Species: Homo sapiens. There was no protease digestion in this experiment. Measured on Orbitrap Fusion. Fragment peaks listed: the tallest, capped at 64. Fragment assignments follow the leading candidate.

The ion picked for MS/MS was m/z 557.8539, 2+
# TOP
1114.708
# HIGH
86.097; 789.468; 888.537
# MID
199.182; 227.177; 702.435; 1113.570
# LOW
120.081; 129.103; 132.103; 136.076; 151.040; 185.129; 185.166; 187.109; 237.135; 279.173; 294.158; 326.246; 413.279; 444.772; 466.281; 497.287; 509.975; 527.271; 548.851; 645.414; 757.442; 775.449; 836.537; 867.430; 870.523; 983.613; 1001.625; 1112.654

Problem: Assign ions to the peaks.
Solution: 1114.708 precursor, 888.537 y(8), 789.468 y(7), 86.097 imm(L/I), 199.182 a(2), 227.177 b(2), 702.435 y(6), 983.613 b(9), 645.414 y(5), 120.081 imm(F), 1001.625 y(9), 326.246 b(3), 413.279 b(4), 444.772 y(8)^2+, 836.537 b(8), 279.173 y(2), 870.523 y(8)-18, 187.109 internal VS, 132.103 y(1), 548.851 precursor-18^2+

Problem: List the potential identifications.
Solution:
1. LLVSGPRLFL (confidence 99%)

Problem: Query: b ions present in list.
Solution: b2, b3, b4, b8 and b9.

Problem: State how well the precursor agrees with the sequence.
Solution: m/z (calc) = 557.8528; error = +2.0 ppm.

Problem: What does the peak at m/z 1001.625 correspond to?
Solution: m/z 1001.625 is due to y(9), that is, the last 9 residues (LVSGPRLFL), charge 1+.

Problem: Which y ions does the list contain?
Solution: y1, y2, y5, y6, y7, y8 and y9.